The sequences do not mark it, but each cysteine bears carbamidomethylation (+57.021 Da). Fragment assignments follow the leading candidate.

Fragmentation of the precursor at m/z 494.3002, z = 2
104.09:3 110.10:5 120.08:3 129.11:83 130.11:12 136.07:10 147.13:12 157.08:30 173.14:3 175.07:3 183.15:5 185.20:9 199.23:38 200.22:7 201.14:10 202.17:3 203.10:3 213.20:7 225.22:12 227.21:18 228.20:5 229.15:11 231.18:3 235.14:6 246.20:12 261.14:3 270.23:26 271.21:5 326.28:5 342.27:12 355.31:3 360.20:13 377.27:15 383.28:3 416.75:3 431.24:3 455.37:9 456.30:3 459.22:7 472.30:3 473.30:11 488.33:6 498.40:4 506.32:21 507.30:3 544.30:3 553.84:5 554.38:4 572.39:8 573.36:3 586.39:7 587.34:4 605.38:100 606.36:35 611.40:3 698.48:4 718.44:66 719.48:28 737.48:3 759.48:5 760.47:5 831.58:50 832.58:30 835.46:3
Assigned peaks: 605.38: y5, 129.11: a2, 718.44: y6, 831.58: y7, 606.36: y5 isotope, 832.58: y7 isotope, 157.08: b2, 719.48: y6 isotope, 270.23: b3, 506.32: y4, 377.27: y3, 360.20: y3-NH3, 147.13: y1, 246.20: y2, 229.15: y2-NH3, 488.33: y4-H2O, 104.09: M immonium, 383.28: b4, 507.30: y4 isotope, 355.31: a4, 611.40: b6
Hits:
#1 GVLIVEMVK [very high, 99%]
Molecular formula: C45H82N10O12S; Precursor mass error: +2.4 ppm; Share of listed intensity explained: 66%; Backbone bonds with an ion: 7 of 8; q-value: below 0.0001; Protein: 4-hydroxybutyrate--CoA ligase [ADP-forming] (Nmar_0206, A9A1Y1); Position in protein: 574-582; Order not shown by the fragments: G1-V2

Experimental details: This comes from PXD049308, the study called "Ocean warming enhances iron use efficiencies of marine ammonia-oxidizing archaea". Sample organism: Nitrosopumilus maritimus SCM1. Recorded for this sample: strain: SCM1; material: whole cells; medium: trace metal clean medium with 1 mM ammonia. The protein sample was treated with trypsin for digestion. Which instrument? Orbitrap Fusion. Low-resolution MS/MS; allow 0.5 m/z on fragment masses.